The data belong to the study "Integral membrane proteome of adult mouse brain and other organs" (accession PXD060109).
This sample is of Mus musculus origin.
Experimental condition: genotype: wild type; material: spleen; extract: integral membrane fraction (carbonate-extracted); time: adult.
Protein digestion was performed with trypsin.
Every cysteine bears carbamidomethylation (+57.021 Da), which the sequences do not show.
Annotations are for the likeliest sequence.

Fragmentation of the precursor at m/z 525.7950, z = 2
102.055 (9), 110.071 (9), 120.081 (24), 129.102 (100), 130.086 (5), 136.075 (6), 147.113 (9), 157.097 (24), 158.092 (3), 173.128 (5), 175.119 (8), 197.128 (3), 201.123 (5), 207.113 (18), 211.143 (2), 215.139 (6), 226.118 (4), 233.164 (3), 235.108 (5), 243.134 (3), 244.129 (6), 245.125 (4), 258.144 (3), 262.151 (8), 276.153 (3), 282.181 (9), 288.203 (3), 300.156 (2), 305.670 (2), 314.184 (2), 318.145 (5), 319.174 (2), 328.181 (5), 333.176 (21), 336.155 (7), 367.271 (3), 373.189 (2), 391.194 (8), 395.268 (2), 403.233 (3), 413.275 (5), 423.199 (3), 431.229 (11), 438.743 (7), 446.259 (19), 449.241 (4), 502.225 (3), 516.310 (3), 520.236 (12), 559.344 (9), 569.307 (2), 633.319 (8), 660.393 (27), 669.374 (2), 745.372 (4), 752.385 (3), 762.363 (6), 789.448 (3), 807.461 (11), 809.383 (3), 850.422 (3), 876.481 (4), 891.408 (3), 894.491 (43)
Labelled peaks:
mz,ion
147.113,y1
276.153,y2
333.176,y3
446.259,y4
559.344,y5
660.393,y6
807.461,y7
894.491,y8
157.097,b2
244.129,b3
391.194,b4
130.086,y1-NH3
258.144,y2-H2O
789.448,y7-H2O
876.481,y8-H2O
438.743,y8-H2O(2+)
226.118,b3-H2O
373.189,b4-H2O
129.102,a2
197.128,internal-TL-H2O
207.113,internal-SF-CO
215.139,internal-TL
235.108,internal-SF
300.156,internal-IGE
318.145,internal-SFT-H2O
336.155,internal-SFT
449.241,internal-SFTL
102.055,imm. E
120.081,imm. F
Peptide: GVSFTLIGEK - confident, 99%
Elemental formula: C48H79N11O15
Calculated mass: 1049.5757 Da
Mass error: -0.3 ppm
Intensity explained: 71%
Protein match: Complement receptor type 2 (Cr2, P19070)
Location: 304-313
Protein's organism: Mus musculus
Observed mass: 1049.575 Da